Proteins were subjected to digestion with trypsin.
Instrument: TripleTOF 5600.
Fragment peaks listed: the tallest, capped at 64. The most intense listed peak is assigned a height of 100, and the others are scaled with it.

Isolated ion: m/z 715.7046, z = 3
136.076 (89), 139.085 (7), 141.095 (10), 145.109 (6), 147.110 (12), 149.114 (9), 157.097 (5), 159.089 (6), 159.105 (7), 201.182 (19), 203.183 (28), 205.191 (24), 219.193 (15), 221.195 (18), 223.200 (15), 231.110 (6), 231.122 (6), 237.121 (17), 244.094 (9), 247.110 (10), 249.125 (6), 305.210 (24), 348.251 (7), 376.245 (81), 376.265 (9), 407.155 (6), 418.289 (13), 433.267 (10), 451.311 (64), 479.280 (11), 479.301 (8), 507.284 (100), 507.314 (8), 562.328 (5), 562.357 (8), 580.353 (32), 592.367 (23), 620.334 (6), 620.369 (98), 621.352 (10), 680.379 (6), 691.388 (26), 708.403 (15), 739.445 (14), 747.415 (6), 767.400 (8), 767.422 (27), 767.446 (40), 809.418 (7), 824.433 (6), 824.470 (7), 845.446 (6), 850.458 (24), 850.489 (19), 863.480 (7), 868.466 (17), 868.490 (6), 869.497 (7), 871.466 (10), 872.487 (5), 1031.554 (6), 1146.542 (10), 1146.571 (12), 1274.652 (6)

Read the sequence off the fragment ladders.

The neutral mass of the precursor (m/z 715.7046, 3+) is 2144.092 Da.

y ladder (C-terminus first), start = water + proton (19.018):
y1 451.311: +432.293 = K(+304.21)
y2 580.353: +129.042 = E
y3 708.403: +128.050 = Q
y4 871.466: +163.063 = Y
The last y ion falls 1273.63 short of MH+, which corresponds to a gap of unknown composition

Starting from a proton (1.007), the b series reads from the N-terminus:
b1 376.245: +375.238 = A with the terminal +304.21
b2 507.284: +131.039 = M
b3 620.369: +113.085 = L/I
b4 767.446: +147.077 = F
b5 868.490: +101.044 = T
b6 1031.554: +163.064 = Y
b7 1146.571: +115.017 = D

Joining the ladders at b 1146.571 and y 871.466: 128.07 = Q

Result: [iTRAQ8plex]-AMLFTYDQYQEK[iTRAQ8plex], 2144.107 Da (calculated). Telling L from I takes more than these masses.

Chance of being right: 0.99
Annotation: {"b(2)": 507.284, "b(3)": 620.369, "Y immonium": 136.076, "b(1)": 376.245, "y(1)": 451.311, "b(4)": 767.446, "y(2)": 580.353, "y(3)-NH3": 691.388, "whole tag": 305.210, "a(3)": 592.367, "b(5)-H2O": 850.489, "y(3)": 708.403, "a(4)": 739.445, "b(7)": 1146.571, "y(4)": 871.466, "y(2)-H2O": 562.357, "a(2)": 479.301, "a(1)": 348.251, "b(5) isotope": 869.497, "int(YDQ)": 407.155, "b(8)": 1274.652, "b(5)": 868.490, "b(6)": 1031.554}